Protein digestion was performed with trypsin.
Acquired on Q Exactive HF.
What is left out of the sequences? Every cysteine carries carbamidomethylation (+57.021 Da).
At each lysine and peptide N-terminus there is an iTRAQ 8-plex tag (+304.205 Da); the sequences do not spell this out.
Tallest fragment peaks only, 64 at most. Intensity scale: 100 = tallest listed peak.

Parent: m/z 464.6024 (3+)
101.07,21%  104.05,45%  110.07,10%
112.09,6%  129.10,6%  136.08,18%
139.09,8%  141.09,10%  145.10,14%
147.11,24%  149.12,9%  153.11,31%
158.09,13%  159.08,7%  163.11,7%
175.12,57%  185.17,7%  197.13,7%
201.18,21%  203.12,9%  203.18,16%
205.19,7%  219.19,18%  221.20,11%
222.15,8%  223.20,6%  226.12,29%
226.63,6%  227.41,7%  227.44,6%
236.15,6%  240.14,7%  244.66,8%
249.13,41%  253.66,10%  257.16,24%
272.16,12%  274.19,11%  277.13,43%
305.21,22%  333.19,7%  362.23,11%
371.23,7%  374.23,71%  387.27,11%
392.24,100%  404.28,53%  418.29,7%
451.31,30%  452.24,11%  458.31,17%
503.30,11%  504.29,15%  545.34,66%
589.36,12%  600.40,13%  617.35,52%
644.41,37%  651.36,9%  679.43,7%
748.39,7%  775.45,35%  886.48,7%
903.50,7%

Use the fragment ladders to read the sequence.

The precursor appears at m/z 464.6024 with charge 3+; its neutral mass is 1390.785 Da.

The y series goes from the C-terminus, and its starting value is water plus a proton (19.018):
y1 175.12: +156.10 = R
y2 274.19: +99.07 = V
y3 387.27: +113.08 = L/I
y4 458.31: +71.04 = A
y5 545.34: +87.03 = S
y6 644.41: +99.07 = V
y7 775.45: +131.04 = M
y8 903.50: +128.05 = Q
Step from the last y ion to MH+: 488.29 = a gap that could be P + S, after taking off the terminal +304.21

b ions, from the N-terminus, starting at a proton (1.007):
b1 392.24: +391.23 = S with the terminal +304.21
b3 617.35: +225.11 = a gap that could be P + Q
b4 748.39: +131.04 = M

b 392.24 plus y 903.50 differs from the neutral mass plus two protons by 97.06 = P

The peptide matched here is SPQMVSAIVR; its mass is calculated as 1390.791 Da. The masses do not tell L from I, so that choice is not read from the ladders.

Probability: 99%
Peaks accounted for:
101.07	immonium Q
104.05	immonium M
112.09	immonium R-NH3
158.09	y1-NH3
159.08	int(SA)
175.12	y1
226.12	int(PQ)
257.16	y2-NH3
272.16	int(SAI)
274.19	y2
371.23	int(VSAI)
387.27	y3
392.24	b1
458.31	y4
545.34	y5
589.36	a3
617.35	b3
644.41	y6
748.39	b4
775.45	y7
886.48	y8-NH3
903.50	y8